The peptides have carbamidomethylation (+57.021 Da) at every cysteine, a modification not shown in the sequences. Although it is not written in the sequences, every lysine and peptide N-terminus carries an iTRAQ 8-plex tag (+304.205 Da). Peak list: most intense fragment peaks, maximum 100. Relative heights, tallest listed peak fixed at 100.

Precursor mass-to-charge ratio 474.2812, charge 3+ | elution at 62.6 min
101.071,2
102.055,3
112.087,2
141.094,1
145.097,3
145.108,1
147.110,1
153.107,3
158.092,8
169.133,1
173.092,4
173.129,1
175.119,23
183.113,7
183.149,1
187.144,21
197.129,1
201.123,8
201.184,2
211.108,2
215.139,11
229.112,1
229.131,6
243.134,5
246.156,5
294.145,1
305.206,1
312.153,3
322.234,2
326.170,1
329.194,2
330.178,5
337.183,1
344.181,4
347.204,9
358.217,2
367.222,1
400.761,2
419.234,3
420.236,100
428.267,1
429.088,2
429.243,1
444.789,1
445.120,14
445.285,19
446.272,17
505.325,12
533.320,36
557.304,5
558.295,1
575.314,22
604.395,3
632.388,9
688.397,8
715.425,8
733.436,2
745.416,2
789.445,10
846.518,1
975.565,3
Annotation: Imm-E at 102.06, Imm-R-NH3 at 112.09, internal TA-CO at 145.10, y1-NH3 at 158.09, internal TA at 173.09, internal VT-CO at 173.13, y1 at 175.12, internal VT-H2O at 183.11, internal TL-CO at 187.14, internal TL-H2O at 197.13, internal VT at 201.12, internal TL at 215.14, y2-NH3 at 229.13, internal LE at 243.13, y2 at 246.16, internal TLE-H2O at 326.17, y3-H2O at 329.19, y3-NH3 at 330.18, internal TLE at 344.18, y3 at 347.20, b1 at 420.24, y4-H2O at 428.27, y4-NH3 at 429.24, y4 at 446.27, a2 at 505.33, b2 at 533.32, y5-H2O at 557.30, y5 at 575.31, a3 at 604.40, b3 at 632.39, y6 at 688.40, b4-H2O at 715.43, b4 at 733.44, y7 at 789.45, b5 at 846.52, b6 at 975.57
Hits:
  DLVTLEVTAR [99%]
Calculated mass: 1419.8240 Da
Error: -1.6 ppm
Observed mass: 1419.822 Da

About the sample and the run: This one is from Rattus rattus. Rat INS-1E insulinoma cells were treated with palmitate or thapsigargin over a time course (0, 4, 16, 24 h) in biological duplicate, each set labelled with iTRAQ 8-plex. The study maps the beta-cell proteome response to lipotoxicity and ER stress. The sample: material: INS-1E insulinoma cells; strain: INS-1E. Peptides were produced with trypsin as the protease. The instrument was LTQ Orbitrap Velos, and the fragmentation method was HCD.